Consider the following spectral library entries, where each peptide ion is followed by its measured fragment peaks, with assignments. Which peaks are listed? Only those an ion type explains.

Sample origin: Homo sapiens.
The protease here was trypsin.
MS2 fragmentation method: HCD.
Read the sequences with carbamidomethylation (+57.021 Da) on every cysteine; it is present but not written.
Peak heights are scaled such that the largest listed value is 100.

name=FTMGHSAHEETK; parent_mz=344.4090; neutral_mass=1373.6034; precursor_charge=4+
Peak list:
* 110.0714	7.9 "Imm-H"
* 116.0706	2.1 "y2-NH3++"
* 120.0809	100.0 "Imm-F"
* 129.1025	12.7 "y1-H2O"
* 130.0865	6.0 "y1-NH3"
* 147.1131	9.9 "y1"
* 167.0931	7.7 "int(GH-CO)"
* 195.0880	15.2 "int(GH)"
* 221.1284	3.5 "a2"
* 230.1499	3.0 "y2-H2O"
* 248.1610	10.2 "y2"
* 267.1089	2.5 "int(HE)"
* 282.1205	2.0 "int(GHS)"
* 296.1357	3.3 "int(HSA)"
* 359.1927	4.4 "y3-H2O"
* 425.1774	3.4 "int(SAHE)"
* 460.7137	4.1 "y8-H2O++"
* 469.7206	6.1 "y8++"
* 488.2345	2.6 "y4-H2O"
* 489.2254	2.7 "y4-NH3"
* 498.2325	6.5 "y9++"
* 506.2463	5.3 "y4"
* 643.3056	4.5 "y5"
* 714.3438	3.3 "y6"
* 783.3645	2.4 "y7-H2O"
* 801.3754	13.7 "y7"
Assignment confidence: 0.99

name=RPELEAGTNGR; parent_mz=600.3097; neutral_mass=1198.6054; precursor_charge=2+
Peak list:
* 112.0871	5.9 "Imm-R-NH3"
* 157.1082	17.7 "y1-H2O"
* 158.0920	5.8 "y1-NH3"
* 175.1180	7.4 "y1"
* 215.1135	2.4 "y2-NH3"
* 227.1021	2.0 "int(PE)"
* 254.1599	13.9 "b2"
* 329.1552	2.0 "y3-NH3"
* 346.1810	1.8 "y3"
* 365.1949	2.0 "b3-H2O"
* 383.2043	9.8 "b3"
* 496.2898	1.9 "b4"
* 522.2601	2.6 "y10++"
* 575.2894	17.4 "y6"
* 591.3043	59.8 "prec-H2O++"
* 591.7986	100.0 "prec-NH3++"
* 625.3336	14.4 "b5"
* 696.3651	5.4 "b6"
* 704.3318	2.9 "y7"
* 753.3876	5.8 "b7"
* 817.4099	13.1 "y8"
* 854.4403	4.3 "b8"
* 946.4600	10.2 "y9"
* 968.4813	5.9 "b9"
* 1025.4857	8.8 "b10"
* 1043.5087	40.8 "y10"
Assignment confidence: 0.99